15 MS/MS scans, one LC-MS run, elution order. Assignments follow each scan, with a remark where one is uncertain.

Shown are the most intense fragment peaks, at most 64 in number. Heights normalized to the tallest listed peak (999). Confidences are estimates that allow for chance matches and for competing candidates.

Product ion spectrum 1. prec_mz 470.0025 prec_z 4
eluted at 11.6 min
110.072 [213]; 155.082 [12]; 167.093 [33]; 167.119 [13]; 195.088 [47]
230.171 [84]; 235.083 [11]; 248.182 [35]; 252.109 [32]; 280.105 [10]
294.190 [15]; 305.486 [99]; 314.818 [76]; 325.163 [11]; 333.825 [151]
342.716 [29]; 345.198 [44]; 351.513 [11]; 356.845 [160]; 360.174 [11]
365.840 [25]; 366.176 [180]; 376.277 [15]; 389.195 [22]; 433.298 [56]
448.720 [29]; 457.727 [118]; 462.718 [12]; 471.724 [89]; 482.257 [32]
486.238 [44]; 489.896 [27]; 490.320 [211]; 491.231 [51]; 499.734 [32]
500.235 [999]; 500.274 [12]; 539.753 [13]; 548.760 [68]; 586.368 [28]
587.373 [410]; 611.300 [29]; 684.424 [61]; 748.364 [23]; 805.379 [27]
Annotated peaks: imm. H at 110.072; int GP at 155.082; int HG-CO at 167.093; int HG at 195.088; intact tag at 230.171; int GHG at 252.109; y(4)++ at 294.190; b(6)+++ at 314.818; b(7)+++ at 333.825; y(5)++ at 342.716; b(1) at 345.198; b(8)+++ at 366.176; y(1) at 376.277; int HGPP at 389.195; y(2) at 433.298; b(6)-H2O++ at 462.718; b(6)++ at 471.724; b(2) at 482.257; y(3) at 490.320; b(7)-H2O++ at 491.231; b(7)++ at 500.235; b(8)-H2O++ at 539.753; b(8)++ at 548.760; y(4) at 587.373; b(3) at 611.300; y(5) at 684.424; b(4) at 748.364; b(5) at 805.379
Putative peptide: (tmt)-DHEHGHGPPPPGGK(tmt)
Posterior probability: 99%
Chemical formula: C77[13C]8H127N23[15N]2O23 | Matched intensity: 82%

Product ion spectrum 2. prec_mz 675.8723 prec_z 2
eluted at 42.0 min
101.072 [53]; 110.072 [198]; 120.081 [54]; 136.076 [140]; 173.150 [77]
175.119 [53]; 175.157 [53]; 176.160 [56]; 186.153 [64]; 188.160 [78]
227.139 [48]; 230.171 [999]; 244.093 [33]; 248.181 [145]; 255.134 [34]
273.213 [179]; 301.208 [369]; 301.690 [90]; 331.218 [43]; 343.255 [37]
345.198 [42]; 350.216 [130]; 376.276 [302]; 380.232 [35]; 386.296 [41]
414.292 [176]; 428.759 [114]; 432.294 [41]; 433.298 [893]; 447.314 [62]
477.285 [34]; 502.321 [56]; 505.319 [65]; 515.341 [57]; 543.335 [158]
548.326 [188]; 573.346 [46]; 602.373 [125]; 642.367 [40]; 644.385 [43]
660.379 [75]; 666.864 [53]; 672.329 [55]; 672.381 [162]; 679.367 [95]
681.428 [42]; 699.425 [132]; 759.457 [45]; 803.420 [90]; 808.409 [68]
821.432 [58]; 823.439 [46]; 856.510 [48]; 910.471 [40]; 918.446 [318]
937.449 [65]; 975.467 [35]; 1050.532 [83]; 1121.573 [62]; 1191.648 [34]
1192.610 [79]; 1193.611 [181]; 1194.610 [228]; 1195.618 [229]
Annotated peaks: intact tag at 230.171; a(1) at 273.213; b(1) at 301.208; y(1) at 376.276; a(2) at 386.296; b(2) at 414.292; y(2) at 433.298; a(3) at 515.341; b(3) at 543.335; y(3) at 548.326; a(4) at 644.385; p-H2O++ at 666.864; b(4) at 672.381; y(4) at 679.367; b(5) at 803.420; y(5) at 808.409; b(6) at 918.446; y(6) at 937.449; b(7) at 975.467; y(7) at 1050.532
Putative peptide: (tmt)-ALEEMN(deam)GK(tmt)
Posterior probability: 99%
Chemical formula: C52[13C]8H101N11[15N]2O19S | Matched intensity: 56%

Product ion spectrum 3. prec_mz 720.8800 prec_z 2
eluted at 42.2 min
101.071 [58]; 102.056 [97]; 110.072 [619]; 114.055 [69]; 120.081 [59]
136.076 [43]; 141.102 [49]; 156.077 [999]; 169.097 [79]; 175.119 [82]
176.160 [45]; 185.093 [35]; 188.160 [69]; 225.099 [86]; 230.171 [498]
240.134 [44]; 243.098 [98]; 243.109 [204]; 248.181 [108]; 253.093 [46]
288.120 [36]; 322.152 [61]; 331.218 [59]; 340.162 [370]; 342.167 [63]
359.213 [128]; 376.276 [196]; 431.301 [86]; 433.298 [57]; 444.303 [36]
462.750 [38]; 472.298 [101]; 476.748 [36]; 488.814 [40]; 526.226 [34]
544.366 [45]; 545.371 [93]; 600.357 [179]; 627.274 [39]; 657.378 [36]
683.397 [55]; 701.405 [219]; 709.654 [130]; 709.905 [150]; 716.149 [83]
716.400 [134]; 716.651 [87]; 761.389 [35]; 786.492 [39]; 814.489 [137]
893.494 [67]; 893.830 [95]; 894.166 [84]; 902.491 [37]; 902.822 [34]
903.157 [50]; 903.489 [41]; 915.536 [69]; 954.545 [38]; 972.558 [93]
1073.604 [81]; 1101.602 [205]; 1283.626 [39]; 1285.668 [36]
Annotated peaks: imm. Q at 101.071; imm. E at 102.056; imm. H at 110.072; y(1) at 156.077; int PS at 185.093; y(2)-H2O at 225.099; intact tag at 230.171; y(2) at 243.109; int TGE at 288.120; y(3)-H2O at 322.152; a(1) at 331.218; y(3) at 340.162; b(1) at 359.213; a(2) at 444.303; b(2) at 472.298; y(5) at 526.226; b(3) at 600.357; y(6) at 627.274; b(4)-H2O at 683.397; b(4) at 701.405; a(5) at 786.492; b(5) at 814.489; b(6) at 915.536; b(7)-H2O at 954.545; b(7) at 972.558; a(8) at 1073.604; b(8) at 1101.602
Putative peptide: (tmt)-ELQTITGEPSH
Posterior probability: 99%
Chemical formula: C59[13C]4H102N15[15N]O22 | Matched intensity: 64%

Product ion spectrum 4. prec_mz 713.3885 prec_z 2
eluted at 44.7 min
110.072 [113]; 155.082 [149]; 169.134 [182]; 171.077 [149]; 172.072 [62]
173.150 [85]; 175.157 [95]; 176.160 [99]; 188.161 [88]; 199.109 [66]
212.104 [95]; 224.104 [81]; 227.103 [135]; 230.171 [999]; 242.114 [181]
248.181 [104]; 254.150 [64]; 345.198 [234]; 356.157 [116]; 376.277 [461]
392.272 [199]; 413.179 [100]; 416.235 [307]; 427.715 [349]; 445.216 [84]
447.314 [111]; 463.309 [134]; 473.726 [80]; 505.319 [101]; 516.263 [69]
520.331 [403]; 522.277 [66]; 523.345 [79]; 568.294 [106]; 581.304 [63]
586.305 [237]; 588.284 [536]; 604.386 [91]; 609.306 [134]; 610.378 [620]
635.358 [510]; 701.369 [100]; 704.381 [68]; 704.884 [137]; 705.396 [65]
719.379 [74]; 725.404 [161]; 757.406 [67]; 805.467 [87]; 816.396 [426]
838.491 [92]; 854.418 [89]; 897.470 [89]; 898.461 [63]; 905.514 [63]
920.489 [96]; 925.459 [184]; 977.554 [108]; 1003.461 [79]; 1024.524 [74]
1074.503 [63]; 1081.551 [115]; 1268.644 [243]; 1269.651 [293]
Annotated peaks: intact tag at 230.171; b(1) at 345.198; y(1) at 376.277; y(2) at 523.345; b(3) at 588.284; y(3) at 610.378; b(4) at 701.369; p-H2O++ at 704.381; y(4) at 725.404; b(5) at 816.396; y(5) at 838.491
Putative peptide: (tmt)-DQDLN(deam)SFK(tmt)
Posterior probability: 99%
Chemical formula: C57[13C]8H102N12[15N]2O21 | Matched intensity: 35%

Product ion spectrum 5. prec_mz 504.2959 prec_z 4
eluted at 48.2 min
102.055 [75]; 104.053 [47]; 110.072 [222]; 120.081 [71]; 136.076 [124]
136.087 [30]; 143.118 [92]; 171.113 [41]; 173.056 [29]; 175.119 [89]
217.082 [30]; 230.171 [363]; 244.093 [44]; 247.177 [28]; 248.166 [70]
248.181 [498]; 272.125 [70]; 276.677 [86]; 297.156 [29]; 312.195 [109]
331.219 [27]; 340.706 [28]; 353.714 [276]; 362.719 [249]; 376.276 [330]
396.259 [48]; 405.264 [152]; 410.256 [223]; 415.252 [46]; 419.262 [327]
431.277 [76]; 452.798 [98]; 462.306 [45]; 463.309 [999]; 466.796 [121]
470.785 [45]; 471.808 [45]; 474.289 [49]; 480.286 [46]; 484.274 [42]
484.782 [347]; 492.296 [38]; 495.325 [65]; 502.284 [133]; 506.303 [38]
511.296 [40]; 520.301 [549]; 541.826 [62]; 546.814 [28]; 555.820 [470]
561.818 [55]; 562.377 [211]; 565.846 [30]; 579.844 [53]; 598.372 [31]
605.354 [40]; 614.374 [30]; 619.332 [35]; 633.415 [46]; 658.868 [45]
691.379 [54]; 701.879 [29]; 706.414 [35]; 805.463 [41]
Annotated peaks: imm. M at 104.053; imm. H at 110.072; int AV-CO at 143.118; int AV at 171.113; int GD at 173.056; intact tag at 230.171; int GDA at 244.093; b(2)++ at 248.166; int VGD at 272.125; b(3)++ at 276.677; b(4)++ at 312.195; b(5)-H2O++ at 353.714; b(5)++ at 362.719; y(1) at 376.276; b(6)-H2O++ at 410.256; b(6)++ at 419.262; y(2) at 463.309; b(7)++ at 484.782; b(2) at 495.325; b(8)-H2O++ at 511.296; b(8)++ at 520.301; b(9)-H2O++ at 546.814; b(9)++ at 555.820; y(3) at 562.377; b(10)++ at 605.354; y(4) at 633.415; b(12)++ at 691.379; b(5)-H2O at 706.414; y(6) at 805.463
Putative peptide: (tmt)-KHGATIMAAVGDAVSK(tmt)
Posterior probability: 90%
Alternatives: K(tmt)HGATIMAAVGDAVSK(tmt), 5%
Chemical formula: C82[13C]8H154N22[15N]2O25S | Matched intensity: 69%

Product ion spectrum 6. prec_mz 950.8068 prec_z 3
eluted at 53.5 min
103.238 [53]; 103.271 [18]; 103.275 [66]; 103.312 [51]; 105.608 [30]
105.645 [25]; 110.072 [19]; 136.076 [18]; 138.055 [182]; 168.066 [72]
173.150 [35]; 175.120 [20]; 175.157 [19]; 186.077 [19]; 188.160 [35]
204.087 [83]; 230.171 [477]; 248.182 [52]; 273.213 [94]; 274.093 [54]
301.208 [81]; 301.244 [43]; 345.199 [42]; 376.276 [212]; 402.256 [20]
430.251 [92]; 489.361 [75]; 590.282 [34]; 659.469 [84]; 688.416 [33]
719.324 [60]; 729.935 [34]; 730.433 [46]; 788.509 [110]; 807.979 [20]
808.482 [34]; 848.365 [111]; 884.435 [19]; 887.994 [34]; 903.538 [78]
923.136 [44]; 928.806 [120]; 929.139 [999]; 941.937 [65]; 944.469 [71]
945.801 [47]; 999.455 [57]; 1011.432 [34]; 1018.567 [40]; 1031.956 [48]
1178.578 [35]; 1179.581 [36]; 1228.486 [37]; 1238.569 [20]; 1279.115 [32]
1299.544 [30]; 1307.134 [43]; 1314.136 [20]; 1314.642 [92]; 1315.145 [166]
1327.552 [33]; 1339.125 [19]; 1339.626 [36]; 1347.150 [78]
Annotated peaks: imm. Y at 136.076; intact tag at 230.171; a(1) at 273.213; b(1) at 301.208; y(1) at 376.276; a(2) at 402.256; b(2) at 430.251; y(2) at 489.361; b(3) at 590.282; y(4) at 659.469; y(8)++ at 688.416; b(4) at 719.324; y(5) at 788.509; b(5) at 848.365; y(6) at 903.538; p-CH4SO+++ at 929.139; p-H2O+++ at 944.469; b(6) at 1011.432; y(7) at 1018.567; b(8) at 1228.486; b(9) at 1327.552
Putative peptide: (tmt)-AEC(cam)EEYC(cam)GVM(ox)K(tmt)DDEGLLK(tmt) via the M+1 peak
Posterior probability: 99%
Chemical formula: C112[13C]12H200N25[15N]3O41S3 | Matched intensity: 57%

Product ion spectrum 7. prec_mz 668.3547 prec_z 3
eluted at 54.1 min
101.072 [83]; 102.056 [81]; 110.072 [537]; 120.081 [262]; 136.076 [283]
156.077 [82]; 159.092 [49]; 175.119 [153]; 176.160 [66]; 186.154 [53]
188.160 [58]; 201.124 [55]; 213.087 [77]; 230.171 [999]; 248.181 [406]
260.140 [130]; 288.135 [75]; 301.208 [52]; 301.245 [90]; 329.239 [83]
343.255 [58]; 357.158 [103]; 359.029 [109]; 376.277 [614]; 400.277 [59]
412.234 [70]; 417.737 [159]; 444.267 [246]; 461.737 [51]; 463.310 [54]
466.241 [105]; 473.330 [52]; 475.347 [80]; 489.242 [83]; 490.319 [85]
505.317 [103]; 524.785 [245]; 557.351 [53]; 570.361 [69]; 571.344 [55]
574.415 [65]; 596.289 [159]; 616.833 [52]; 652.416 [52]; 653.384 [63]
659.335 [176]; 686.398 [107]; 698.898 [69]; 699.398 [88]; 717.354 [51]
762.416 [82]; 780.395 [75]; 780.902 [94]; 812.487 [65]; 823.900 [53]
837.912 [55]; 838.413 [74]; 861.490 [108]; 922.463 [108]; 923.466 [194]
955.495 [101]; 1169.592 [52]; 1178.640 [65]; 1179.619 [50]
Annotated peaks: imm. E at 102.056; imm. H at 110.072; intact tag at 230.171; a(1) at 301.245; b(1) at 329.239; y(1) at 376.277; b(2) at 444.267; y(6)-H2O++ at 466.241; y(7)++ at 524.785; b(3) at 557.351; y(3) at 570.361; y(10)++ at 659.335; b(4) at 686.398; y(4) at 699.398; y(12)++ at 780.395; y(12)++ M+1 at 780.902; y(5) at 812.487; y(13)++ at 837.912; y(13)++ M+1 at 838.413; b(7) at 955.495
Putative peptide: (tmt)-VDIEGPDVDIEGHK(tmt) + a sodium ion in place of a proton (+21.982 Da) (site open)
Posterior probability: 90%

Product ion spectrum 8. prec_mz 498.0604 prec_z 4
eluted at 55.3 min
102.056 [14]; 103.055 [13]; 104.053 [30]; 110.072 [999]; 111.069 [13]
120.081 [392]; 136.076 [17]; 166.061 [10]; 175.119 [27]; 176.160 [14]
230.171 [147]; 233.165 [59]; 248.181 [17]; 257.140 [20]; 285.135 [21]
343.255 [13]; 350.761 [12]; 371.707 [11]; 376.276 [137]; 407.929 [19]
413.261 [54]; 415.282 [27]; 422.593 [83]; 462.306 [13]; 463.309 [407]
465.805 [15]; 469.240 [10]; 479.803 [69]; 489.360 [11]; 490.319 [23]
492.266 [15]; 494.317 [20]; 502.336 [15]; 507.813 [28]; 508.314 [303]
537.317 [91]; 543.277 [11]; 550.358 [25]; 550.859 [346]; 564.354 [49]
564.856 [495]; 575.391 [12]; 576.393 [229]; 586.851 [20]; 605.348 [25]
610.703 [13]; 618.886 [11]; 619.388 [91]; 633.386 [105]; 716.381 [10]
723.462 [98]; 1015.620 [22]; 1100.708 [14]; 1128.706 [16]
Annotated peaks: imm. E at 102.056; imm. H at 110.072; imm. F at 120.081; intact tag at 230.171; int HF-CO at 257.140; int HF at 285.135; b(1) at 343.255; b(2)++ at 350.761; y(1) at 376.276; b(3)++ at 415.282; b(7)+++ at 422.593; y(2) at 463.309; b(4)++ at 479.803; b(5)++ at 508.314; b(6)++ at 564.856; y(3) at 576.393; b(7)++ at 633.386; y(4) at 723.462; b(5) at 1015.620; a(6) at 1100.708; b(6) at 1128.706
Putative peptide: (tmt)-LK(tmt)EEGLHFISK(tmt) via the M+1 peak
Posterior probability: 99%
Chemical formula: C84[13C]12H157N18[15N]3O23 | Matched intensity: 76%

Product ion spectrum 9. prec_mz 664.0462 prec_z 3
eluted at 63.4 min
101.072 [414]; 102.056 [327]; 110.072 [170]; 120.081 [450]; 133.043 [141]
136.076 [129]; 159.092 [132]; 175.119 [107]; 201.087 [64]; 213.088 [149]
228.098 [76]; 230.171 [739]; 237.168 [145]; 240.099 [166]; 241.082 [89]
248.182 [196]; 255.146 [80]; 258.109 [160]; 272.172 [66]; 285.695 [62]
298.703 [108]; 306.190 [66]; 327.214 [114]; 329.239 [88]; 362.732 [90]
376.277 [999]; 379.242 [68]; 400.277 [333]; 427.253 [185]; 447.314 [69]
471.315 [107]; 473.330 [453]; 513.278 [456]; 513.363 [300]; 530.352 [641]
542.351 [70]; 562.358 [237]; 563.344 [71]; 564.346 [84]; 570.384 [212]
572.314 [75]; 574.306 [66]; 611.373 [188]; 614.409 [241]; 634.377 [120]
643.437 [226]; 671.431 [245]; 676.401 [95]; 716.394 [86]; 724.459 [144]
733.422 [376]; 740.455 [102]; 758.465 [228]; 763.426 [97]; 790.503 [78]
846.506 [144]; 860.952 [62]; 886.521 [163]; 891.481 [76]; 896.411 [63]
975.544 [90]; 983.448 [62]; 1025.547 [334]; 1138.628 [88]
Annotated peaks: imm. Q at 101.072; imm. E at 102.056; imm. W at 159.092; intact tag at 230.171; b(1) at 329.239; y(1) at 376.277; b(2) at 400.277; b(3) at 513.363; y(2) at 562.358; b(4) at 614.409; a(5) at 643.437; b(5) at 671.431; y(3) at 676.401; y(4)-NH3 at 716.394; y(4) at 733.422; b(6)-H2O at 740.455; b(6) at 758.465; y(5) at 846.506; b(7) at 886.521; y(6) at 975.544
Putative peptide: (tmt)-VAITGSQQELGNWK(tmt) via the M+1 peak
Posterior probability: 99%
Chemical formula: C83[13C]8H147N21[15N]2O26 | Matched intensity: 46%

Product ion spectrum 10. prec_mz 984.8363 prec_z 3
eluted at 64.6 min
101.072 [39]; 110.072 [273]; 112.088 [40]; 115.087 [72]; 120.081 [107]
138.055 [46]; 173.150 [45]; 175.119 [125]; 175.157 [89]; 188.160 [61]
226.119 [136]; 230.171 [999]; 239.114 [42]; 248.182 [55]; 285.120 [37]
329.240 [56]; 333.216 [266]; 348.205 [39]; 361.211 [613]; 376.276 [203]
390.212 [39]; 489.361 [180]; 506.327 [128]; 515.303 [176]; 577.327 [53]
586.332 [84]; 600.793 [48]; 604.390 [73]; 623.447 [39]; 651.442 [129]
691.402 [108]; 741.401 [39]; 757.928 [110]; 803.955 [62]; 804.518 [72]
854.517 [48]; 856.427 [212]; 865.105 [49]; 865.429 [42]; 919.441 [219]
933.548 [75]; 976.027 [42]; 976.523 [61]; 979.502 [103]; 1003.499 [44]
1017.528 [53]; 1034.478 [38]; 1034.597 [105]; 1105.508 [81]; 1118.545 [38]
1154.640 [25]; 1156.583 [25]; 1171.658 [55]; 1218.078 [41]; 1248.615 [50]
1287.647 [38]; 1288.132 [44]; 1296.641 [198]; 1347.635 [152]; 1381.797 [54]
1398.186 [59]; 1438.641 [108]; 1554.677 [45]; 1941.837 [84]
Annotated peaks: imm. Q at 101.072; imm. R-NH3 at 112.088; y(1) at 175.119; intact tag at 230.171; a(1) at 333.216; b(1) at 361.211; y(3) at 390.212; b(5)++ at 506.327; int PPVK(tmt) at 651.442; b(8)-H2O++ at 691.402; b(9)++ at 757.928; y(8) at 919.441; b(14)++ at 1017.528; y(9) at 1034.478; y(10) at 1105.508; y(21)-H2O++ at 1287.647; y(21)-NH3++ at 1288.132; y(21)++ at 1296.641; b(8)-H2O at 1381.797; y(13) at 1438.641; y(17) at 1941.837
Putative peptide: (tmt)-MPPVK(tmt)PQYDTTMADAC(cam)NALSQR
Posterior probability: 90%
Chemical formula: C120[13C]8H208N32[15N]2O39S3 | Matched intensity: 51%

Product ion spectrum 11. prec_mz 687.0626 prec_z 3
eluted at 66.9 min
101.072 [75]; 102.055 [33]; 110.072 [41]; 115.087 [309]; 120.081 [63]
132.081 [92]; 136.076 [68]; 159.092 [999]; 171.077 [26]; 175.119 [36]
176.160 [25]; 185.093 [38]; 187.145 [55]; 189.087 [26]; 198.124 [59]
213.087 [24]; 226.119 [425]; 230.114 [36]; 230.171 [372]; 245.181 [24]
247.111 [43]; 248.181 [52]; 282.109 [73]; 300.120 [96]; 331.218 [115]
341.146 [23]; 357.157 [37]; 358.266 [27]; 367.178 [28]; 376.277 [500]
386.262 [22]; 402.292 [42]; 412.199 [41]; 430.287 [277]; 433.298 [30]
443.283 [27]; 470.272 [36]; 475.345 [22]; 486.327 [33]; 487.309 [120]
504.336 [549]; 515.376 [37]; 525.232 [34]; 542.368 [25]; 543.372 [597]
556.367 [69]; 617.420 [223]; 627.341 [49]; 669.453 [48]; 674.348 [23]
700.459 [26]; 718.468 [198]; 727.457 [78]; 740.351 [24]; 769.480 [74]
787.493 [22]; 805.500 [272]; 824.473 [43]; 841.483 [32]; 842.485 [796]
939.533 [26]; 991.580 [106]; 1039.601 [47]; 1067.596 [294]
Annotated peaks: imm. Q at 101.072; imm. W at 159.092; int ST-H2O at 171.077; int PS at 185.093; int ST at 189.087; int PQ-CO at 198.124; int DP at 213.087; int PQ at 226.119; intact tag at 230.171; int PSD-H2O at 282.109; int PSD at 300.120; b(1) at 331.218; int DPQ at 341.146; y(1)-H2O at 358.266; y(1) at 376.277; a(2) at 402.292; int PQW at 412.199; b(2) at 430.287; y(2)-H2O at 486.327; y(2)-NH3 at 487.309; y(2) at 504.336; a(3) at 515.376; int PSDPQ at 525.232; b(3) at 543.372; y(3) at 617.420; y(4)-H2O at 700.459; y(4) at 718.468; b(5) at 727.457; y(5)-H2O at 787.493; y(5) at 805.500; b(6)-H2O at 824.473; b(6) at 842.485; b(7) at 939.533; y(6) at 991.580; a(8) at 1039.601; b(8) at 1067.596
Putative peptide: (tmt)-TVLPSDPQWSTLQK(tmt) via the M+1 peak
Posterior probability: 99%
Chemical formula: C88[13C]8H154N20[15N]2O27 | Matched intensity: 83%

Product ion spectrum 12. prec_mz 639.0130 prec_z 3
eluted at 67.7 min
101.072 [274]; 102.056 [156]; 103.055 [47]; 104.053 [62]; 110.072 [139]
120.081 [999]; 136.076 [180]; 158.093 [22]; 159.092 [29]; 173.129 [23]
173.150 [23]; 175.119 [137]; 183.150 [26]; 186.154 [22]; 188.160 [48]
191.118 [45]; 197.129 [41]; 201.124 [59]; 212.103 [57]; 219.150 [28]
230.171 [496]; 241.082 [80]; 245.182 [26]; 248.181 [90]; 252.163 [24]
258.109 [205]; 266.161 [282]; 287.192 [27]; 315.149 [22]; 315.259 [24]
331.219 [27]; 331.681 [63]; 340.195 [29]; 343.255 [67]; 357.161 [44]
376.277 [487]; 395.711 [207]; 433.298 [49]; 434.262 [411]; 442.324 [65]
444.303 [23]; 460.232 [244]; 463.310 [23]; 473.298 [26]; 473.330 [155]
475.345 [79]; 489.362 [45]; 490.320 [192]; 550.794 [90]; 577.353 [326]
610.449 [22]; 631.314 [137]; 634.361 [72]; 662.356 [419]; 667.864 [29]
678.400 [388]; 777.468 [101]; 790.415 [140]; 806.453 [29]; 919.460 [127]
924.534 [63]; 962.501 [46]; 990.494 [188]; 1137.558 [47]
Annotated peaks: imm. Q at 101.072; imm. E at 102.056; imm. M at 104.053; imm. F at 120.081; int VT-CO at 173.129; int VT at 201.124; intact tag at 230.171; int QE at 258.109; b(1) at 287.192; int PMQ at 357.161; y(1) at 376.277; b(2) at 434.262; y(2)-NH3 at 473.298; y(2) at 490.320; y(3) at 577.353; a(4) at 634.361; b(4) at 662.356; y(4) at 678.400; y(5) at 777.468; b(5) at 790.415; b(6) at 919.460; y(6) at 924.534; a(7) at 962.501; b(7) at 990.494; b(8) at 1137.558
Putative peptide: (tmt)-GFPMQEAFVTSNK(tmt) via the M+1 peak
Posterior probability: 99%
Chemical formula: C81[13C]8H138N18[15N]2O24S | Matched intensity: 66%

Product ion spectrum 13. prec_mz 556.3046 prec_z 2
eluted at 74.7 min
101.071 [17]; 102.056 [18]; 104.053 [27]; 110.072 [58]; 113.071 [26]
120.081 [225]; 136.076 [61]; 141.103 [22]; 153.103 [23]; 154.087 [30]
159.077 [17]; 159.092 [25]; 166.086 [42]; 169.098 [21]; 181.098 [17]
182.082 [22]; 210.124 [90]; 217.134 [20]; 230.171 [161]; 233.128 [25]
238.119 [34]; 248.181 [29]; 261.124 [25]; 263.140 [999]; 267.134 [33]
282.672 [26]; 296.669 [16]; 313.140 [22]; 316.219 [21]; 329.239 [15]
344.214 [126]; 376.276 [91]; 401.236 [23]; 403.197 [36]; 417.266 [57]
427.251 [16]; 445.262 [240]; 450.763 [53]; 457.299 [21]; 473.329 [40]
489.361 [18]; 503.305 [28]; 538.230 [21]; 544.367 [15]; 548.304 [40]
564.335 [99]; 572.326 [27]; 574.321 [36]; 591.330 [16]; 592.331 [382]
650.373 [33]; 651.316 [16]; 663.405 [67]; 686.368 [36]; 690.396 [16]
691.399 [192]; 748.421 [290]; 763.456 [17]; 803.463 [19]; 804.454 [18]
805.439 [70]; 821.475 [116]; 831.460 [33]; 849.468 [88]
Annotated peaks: imm. F at 120.081; int GT at 159.077; y(1) at 166.086; intact tag at 230.171; y(2) at 263.140; a(1) at 316.219; b(1) at 344.214; y(4)-H2O at 403.197; a(2) at 417.266; b(2)-H2O at 427.251; b(2) at 445.262; a(3) at 564.335; b(3)-H2O at 574.321; b(3) at 592.331; a(4) at 663.405; b(4) at 691.399; b(5) at 748.421; a(6) at 821.475; b(6)-H2O at 831.460; b(6) at 849.468
Putative peptide: (tmt)-NTFVGTPF
Posterior probability: 99%
Chemical formula: C50[13C]4H79N10[15N]O14 | Matched intensity: 71%

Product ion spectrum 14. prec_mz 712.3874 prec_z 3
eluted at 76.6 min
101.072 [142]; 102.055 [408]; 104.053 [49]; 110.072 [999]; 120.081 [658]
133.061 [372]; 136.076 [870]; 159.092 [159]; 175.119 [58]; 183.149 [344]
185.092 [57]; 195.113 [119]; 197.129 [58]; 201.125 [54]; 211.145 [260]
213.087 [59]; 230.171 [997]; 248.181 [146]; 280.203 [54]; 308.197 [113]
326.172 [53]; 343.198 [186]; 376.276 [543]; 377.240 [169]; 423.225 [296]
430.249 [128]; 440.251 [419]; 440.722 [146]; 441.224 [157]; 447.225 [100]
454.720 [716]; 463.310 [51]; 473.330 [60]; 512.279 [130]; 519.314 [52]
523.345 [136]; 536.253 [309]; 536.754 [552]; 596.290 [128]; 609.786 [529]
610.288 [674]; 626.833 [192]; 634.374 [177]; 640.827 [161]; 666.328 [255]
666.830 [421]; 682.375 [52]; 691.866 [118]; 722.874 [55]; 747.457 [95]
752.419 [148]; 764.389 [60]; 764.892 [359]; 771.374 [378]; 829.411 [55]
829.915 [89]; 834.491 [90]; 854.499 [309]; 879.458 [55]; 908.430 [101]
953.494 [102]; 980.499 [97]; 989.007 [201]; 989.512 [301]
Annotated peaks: imm. Q at 101.072; imm. E at 102.055; imm. F at 120.081; intact tag at 230.171; y(1) at 376.276; b(1) at 377.240; b(6)++ at 512.279; y(2) at 523.345; b(8)++ at 640.827; y(9)++ at 691.866; b(4) at 752.419; y(5) at 854.499; y(12)++ at 879.458
Putative peptide: (tmt)-FFLDRDQEPSFFK(tmt) via the M+1 peak
Posterior probability: 70%

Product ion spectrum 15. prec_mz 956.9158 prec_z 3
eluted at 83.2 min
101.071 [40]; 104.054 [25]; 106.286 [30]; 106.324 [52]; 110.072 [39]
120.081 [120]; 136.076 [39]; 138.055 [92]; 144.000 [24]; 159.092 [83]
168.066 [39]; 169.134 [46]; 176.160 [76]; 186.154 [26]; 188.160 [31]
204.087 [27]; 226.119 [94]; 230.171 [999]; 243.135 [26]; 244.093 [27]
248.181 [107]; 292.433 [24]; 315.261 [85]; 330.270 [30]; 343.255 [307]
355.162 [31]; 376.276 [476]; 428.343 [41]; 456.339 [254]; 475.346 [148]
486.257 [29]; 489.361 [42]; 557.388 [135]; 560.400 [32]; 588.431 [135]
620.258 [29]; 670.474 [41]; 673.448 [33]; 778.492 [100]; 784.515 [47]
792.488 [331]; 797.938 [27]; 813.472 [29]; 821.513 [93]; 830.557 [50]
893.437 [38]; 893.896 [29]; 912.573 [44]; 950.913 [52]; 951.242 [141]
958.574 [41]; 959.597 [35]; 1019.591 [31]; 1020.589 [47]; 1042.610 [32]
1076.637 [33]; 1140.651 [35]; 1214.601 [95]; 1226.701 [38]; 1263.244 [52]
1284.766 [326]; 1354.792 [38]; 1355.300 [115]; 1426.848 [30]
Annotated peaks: imm. Q at 101.071; imm. W at 159.092; intact tag at 230.171; int EL at 243.135; a(1) at 315.261; b(1) at 343.255; y(1) at 376.276; a(2) at 428.343; b(2) at 456.339; y(2) at 475.346; b(3) at 557.388; y(3) at 588.431; b(4) at 670.474; b(5) at 784.515; b(9)++ at 792.488; y(10)++ at 821.513; y(5) at 830.557; b(6) at 912.573; p-NH3+++ at 950.913; p-NH3+++ M+1 at 951.242; y(6) at 959.597; b(13)++ at 1019.591; y(13)++ at 1042.610; b(15)++ at 1140.651; b(8) at 1226.701; y(17)++ at 1263.244; y(9) at 1284.766
Putative peptide: (tmt)-LITINQQWK(tmt)PVEELEIVK(tmt) via the M+1 peak
Posterior probability: 99%
Chemical formula: C125[13C]12H226N27[15N]3O35 | Matched intensity: 70%

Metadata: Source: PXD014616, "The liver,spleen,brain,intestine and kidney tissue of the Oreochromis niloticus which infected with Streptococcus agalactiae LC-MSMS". The biological material was derived from Oreochromis niloticus niloticus. Sample details: fraction: 5. Peptides were generated by digestion with trypsin. Setup: Q Exactive, HCD.